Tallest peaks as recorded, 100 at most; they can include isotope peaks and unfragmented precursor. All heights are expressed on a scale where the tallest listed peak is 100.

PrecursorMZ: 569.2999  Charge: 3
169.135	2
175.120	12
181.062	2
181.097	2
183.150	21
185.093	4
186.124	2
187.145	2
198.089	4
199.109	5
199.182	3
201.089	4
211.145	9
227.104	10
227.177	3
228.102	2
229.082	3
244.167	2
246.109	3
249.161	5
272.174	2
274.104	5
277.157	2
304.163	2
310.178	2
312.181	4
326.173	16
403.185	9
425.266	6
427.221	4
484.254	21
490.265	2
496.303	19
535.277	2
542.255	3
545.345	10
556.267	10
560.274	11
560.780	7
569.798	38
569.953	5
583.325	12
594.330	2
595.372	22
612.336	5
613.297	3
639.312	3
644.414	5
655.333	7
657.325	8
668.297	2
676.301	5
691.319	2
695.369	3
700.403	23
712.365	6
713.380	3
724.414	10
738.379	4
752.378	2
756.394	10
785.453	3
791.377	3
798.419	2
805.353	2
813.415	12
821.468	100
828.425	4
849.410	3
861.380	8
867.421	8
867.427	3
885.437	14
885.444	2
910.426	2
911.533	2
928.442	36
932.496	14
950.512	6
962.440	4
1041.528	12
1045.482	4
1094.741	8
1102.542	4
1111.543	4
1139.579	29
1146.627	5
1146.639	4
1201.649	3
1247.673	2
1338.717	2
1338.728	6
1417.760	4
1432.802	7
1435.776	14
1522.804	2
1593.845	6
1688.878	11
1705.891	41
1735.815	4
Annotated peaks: 175.120 y1 | 246.109 a2 | 274.104 b2 | 312.181 y2 | 326.173 internal PVE | 425.266 y3 | 427.221 internal TPVE | 496.303 y4 | 542.255 b5-18 | 556.267 b10^2 | 560.274 b5 | 595.372 y5 | 639.312 b6-18 | 657.325 b6 | 724.414 y6 | 738.379 b7-18 | 756.394 b7 | 821.468 y7 | 867.421 b8-18 | 885.437 b8 | 932.496 y8-18 | 950.512 y8 | 1111.543 b10 | 1146.627 y10 | 1247.673 y11 | 1432.802 y13 | 1705.891 precursor
What it could be:
1. [Carbamidomethyl]-DTGKTPVEPEVAIHR (low, 45%)
2. DTGK[Carbamidomethyl]TPVEPEVAIHR (very low, 15%)
3. D[Carbamidomethyl]TGKTPVEPEVAIHR (very low, 5%)
Positional isomers that this scan does not fully resolve.
Measured neutral mass: 1704.878 Da

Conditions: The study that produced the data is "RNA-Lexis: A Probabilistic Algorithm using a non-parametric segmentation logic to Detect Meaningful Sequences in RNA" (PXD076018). Biological source: Homo sapiens. The proteins had been digested by trypsin. Instrument | Orbitrap Exploris 480. These are deconvoluted peaks, so an ion of higher charge, the precursor included, can appear at its 1+ m/z.